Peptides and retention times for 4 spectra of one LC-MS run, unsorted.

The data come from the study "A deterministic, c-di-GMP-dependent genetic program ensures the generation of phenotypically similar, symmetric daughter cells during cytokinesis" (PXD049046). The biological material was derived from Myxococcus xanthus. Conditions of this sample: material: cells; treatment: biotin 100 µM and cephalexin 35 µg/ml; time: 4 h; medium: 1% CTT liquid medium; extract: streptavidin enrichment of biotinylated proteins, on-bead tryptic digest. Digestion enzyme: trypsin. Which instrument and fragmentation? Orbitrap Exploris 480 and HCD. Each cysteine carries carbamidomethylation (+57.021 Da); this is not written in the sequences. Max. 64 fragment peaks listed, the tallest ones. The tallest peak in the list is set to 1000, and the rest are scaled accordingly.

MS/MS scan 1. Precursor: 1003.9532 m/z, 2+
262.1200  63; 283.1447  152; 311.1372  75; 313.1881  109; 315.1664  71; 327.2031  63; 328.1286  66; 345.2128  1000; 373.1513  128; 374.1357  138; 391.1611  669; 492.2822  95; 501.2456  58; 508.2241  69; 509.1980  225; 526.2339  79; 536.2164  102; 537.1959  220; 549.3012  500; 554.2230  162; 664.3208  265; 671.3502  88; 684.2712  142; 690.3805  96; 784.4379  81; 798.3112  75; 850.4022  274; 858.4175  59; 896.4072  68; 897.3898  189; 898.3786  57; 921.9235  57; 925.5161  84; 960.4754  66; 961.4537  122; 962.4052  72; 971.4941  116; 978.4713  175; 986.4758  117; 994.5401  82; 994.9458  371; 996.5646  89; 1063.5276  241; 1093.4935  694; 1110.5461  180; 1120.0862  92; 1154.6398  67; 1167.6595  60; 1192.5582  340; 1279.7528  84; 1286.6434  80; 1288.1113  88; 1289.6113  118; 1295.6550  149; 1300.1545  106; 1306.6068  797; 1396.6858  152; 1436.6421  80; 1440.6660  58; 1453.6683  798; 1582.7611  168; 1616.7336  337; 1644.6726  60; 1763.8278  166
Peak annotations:
* 345.2128 = y3
* 492.2822 = y4
* 549.3012 = y5
* 664.3208 = y6
* 850.4022 = y7
* 978.4713 = y8
* 1093.4935 = y9
* 1192.5582 = y10
* 1306.6068 = y11
* 1453.6683 = y12
* 1616.7336 = y13
* 1763.8278 = y14
* 391.1611 = b3
* 554.2230 = b4
* 327.2031 = y3-H2O
* 961.4537 = y8-NH3
* 1436.6421 = y12-NH3
* 373.1513 = b3-H2O
* 374.1357 = b3-NH3
* 536.2164 = b4-H2O
* 537.1959 = b4-NH3
* 684.2712 = b5-NH3
* 798.3112 = b6-NH3
* 897.3898 = b7-NH3
* 1644.6726 = b13-H2O
* 994.9458 = prec-H2O 2+
* 262.1200 = int FN
* 283.1447 = int FY-CO
* 311.1372 = int FY
Suggested sequence: QDFYFNVDQWDGFPTK (prob. 0.99)
Retention time: 33.7 min

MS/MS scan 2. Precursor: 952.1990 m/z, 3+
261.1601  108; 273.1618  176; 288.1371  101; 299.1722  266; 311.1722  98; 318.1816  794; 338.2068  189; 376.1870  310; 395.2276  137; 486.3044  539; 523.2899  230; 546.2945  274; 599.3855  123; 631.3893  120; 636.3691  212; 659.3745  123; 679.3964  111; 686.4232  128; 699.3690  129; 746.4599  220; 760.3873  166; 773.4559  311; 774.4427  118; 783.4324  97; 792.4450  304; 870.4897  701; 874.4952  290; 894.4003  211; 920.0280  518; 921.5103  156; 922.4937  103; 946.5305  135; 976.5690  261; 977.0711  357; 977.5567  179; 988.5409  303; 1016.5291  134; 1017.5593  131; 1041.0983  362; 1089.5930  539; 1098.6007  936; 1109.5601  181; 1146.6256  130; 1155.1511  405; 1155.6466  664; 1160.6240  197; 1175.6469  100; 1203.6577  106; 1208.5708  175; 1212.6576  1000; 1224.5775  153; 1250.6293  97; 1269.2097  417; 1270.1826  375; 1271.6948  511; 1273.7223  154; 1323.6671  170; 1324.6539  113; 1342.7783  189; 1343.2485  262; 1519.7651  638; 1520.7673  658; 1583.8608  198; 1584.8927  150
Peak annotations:
* 486.3044 = y4
* 599.3855 = y5
* 686.4232 = y6
* 773.4559 = y7
* 874.4952 = y8
* 988.5409 = y9
* 1089.5930 = y10
* 1160.6240 = y11
* 1273.7223 = y12
* 1583.8608 = y16
* 792.4450 = y16 2+
* 870.4897 = y17 2+
* 920.0280 = y18 2+
* 976.5690 = y19 2+
* 1041.0983 = y20 2+
* 1098.6007 = y21 2+
* 1155.1511 = y22 2+
* 1212.6576 = y23 2+
* 1269.2097 = y24 2+
* 318.1816 = b3
* 546.2945 = b5
* 659.3745 = b6
* 1016.5291 = b9
* 1271.6948 = b11
* 783.4324 = y16-H2O 2+
* 1146.6256 = y22-NH3 2+
* 1203.6577 = y23-H2O 2+
* 946.5305 = prec-NH3 3+
* 261.1601 = int IF
* 311.1722 = int PGGV
* 376.1870 = int FLD
* 977.0711 = y19 2+ isotope
* 1155.6466 = y22 2+ isotope
Suggested sequence: GIFLDLDEIVRPGGVLATNTSSIPITR (prob. 0.90)
Retention time: 41.0 min

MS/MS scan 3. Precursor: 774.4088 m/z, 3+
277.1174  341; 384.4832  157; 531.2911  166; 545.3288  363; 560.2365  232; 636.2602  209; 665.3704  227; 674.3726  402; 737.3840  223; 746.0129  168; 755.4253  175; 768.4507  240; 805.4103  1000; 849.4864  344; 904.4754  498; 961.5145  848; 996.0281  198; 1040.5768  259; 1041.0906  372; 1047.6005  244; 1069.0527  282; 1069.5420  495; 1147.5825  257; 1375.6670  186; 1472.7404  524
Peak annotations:
* 545.3288 = y5
* 674.3726 = y6
* 805.4103 = y7
* 904.4754 = y8
* 961.5145 = y9
* 1147.5825 = y11
* 1375.6670 = y13
* 1472.7404 = y14
* 1069.0527 = y19 2+
* 849.4864 = b7
* 531.2911 = b9 2+
* 277.1174 = int FE
Suggested sequence: AIFEFKLPDLGEGVMEGELVK (prob. 0.99)
Retention time: 39.6 min

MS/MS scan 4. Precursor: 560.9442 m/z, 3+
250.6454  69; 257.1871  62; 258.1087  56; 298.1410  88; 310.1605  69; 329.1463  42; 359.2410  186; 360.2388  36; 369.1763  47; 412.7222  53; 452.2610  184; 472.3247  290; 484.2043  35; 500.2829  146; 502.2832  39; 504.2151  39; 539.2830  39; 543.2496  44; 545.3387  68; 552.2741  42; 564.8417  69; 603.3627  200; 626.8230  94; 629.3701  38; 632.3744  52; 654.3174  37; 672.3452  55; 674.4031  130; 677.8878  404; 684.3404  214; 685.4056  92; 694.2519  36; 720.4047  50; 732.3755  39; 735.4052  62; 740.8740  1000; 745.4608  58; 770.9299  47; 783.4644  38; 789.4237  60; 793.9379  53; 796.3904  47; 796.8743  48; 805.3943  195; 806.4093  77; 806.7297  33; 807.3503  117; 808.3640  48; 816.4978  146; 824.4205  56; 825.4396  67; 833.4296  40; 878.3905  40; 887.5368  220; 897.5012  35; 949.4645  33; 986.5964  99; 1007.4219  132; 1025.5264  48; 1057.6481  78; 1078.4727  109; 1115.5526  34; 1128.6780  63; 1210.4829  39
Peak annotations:
* 359.2410 = y3
* 472.3247 = y4
* 603.3627 = y5
* 674.4031 = y6
* 789.4237 = y7
* 949.4645 = y8
* 626.8230 = y10 2+
* 684.3404 = y11 2+
* 740.8740 = y12 2+
* 805.3943 = y13 2+
* 732.3755 = b6
* 1007.4219 = b8
* 504.2151 = b8 2+
* 1078.4727 = b9
* 796.3904 = y13-H2O 2+
* 796.8743 = y13-NH3 2+
Suggested sequence: AELDRFCDAMIAIR (prob. 0.99)
Retention time: 29.8 min